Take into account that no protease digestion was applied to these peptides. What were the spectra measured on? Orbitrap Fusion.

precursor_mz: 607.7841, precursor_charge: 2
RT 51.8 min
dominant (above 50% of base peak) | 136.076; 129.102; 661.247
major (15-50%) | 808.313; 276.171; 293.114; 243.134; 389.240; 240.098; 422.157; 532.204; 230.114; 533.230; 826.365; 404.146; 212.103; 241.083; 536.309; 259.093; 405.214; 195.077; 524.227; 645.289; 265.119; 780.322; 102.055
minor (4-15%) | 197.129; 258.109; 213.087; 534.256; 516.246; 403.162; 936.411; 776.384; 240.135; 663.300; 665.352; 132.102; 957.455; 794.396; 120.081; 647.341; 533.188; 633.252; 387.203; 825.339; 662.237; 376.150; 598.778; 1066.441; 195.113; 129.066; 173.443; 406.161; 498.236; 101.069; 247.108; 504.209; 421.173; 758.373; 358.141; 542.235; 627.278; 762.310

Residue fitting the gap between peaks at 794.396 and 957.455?
The peaks are 163.059 apart, matching tyrosine (Y) with residue mass 163.063.

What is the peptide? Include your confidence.
1. QEYEEFKEL [very high]

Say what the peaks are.
Y immonium = 136.08; b5-18 = 661.25; b6-18 = 808.31; internal-FK = 276.17; internal-EY = 293.11; y2-18 = 243.13; y3 = 389.24; b2-18 = 240.10; internal-EYE = 422.16; b4-18 = 532.20; a2 = 230.11; b8-18^2 = 533.23; b3-17 = 404.15; b2-17 = 241.08; y4 = 536.31; internal-EE = 259.09; internal-EFK = 405.21; internal-EY-28 = 265.12; E immonium = 102.06; b2 = 258.11; internal-EEFK = 534.26; b3-18 = 403.16; b7-18 = 936.41; y6-18 = 776.38; y5 = 665.35; y1 = 132.10; y7 = 957.46; y6 = 794.40; F immonium = 120.08; y5-18 = 647.34; b4-17 = 533.19; internal-EFK-18 = 387.20; b5-17 = 662.24; parent-18^2 = 598.78; b8-17 = 1066.44; internal-EEF = 406.16; a1 = 101.07; b3 = 421.17; b8^2 = 542.24

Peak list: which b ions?
b2, b3 and b8.

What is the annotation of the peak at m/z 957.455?
Peak m/z 957.455 -> y7: the last 7 residues (YEEFKEL), charge 1+.

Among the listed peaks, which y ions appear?
y1, y3, y4, y5, y6 and y7.

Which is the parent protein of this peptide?
Kinesin-like protein KIF15 (KIF15, Q9NS87), residues 600 to 608.